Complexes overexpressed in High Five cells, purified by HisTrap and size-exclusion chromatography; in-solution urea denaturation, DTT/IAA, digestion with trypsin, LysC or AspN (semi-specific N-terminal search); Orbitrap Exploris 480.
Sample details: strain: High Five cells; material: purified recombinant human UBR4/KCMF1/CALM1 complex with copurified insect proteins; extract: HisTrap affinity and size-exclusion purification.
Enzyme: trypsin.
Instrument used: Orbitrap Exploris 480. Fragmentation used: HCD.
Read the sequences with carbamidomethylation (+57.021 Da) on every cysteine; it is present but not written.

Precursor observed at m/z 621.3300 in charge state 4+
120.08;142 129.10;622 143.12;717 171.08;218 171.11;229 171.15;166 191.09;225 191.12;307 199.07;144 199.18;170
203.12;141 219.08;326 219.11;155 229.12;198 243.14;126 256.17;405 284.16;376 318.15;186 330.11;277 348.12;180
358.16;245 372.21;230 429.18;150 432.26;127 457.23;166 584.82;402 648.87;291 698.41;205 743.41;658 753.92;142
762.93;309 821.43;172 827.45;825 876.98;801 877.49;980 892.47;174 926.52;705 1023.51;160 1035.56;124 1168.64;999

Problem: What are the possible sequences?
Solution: [+42.0106]-AGLESMVVEEVKPAEKPVDREK (90%)

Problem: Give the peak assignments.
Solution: 1168.64 [y10]; 877.49 [y15^2+ isotope]; 827.45 [y14^2+]; 876.98 [y15^2+]; 143.12 [internal GL-CO]; 926.52 [y16^2+]; 743.41 [y6]; 129.10 [y1-H2O]; 256.17 [a3]; 584.82 [y10^2+]; 284.16 [b3]; 219.08 [internal SM]; 762.93 [y13^2+]; 648.87 [y11^2+]; 330.11 [internal ESM-H2O]; 358.16 [internal VEE]; 372.21 [y6^2+]; 171.11 [internal GL]; 191.09 [internal SM-CO]; 171.08 [b2]; 698.41 [y12^2+]; 229.12 [internal VE]; 318.15 [internal SMV]; 348.12 [internal ESM]; 457.23 [internal VVEE]; 753.92 [y13-H2O^2+]; 432.26 [y3]; 243.14 [internal LE]; 1035.56 [y18^2+]

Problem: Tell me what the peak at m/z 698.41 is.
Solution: mz=698.41; ion=y12^2+; description=the last 12 residues (VKPAEKPVDREK), charge 2+

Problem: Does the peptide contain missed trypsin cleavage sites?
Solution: Total missed: 1 (after R20).

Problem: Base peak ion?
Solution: The identity of the m/z 1168.64 peak is y10: the last 10 residues (PAEKPVDREK), charge 1+.

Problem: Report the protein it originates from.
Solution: Histone deacetylase complex subunit SAP18 (LOC113498124, A0A7E5W004), residues 2 to 23.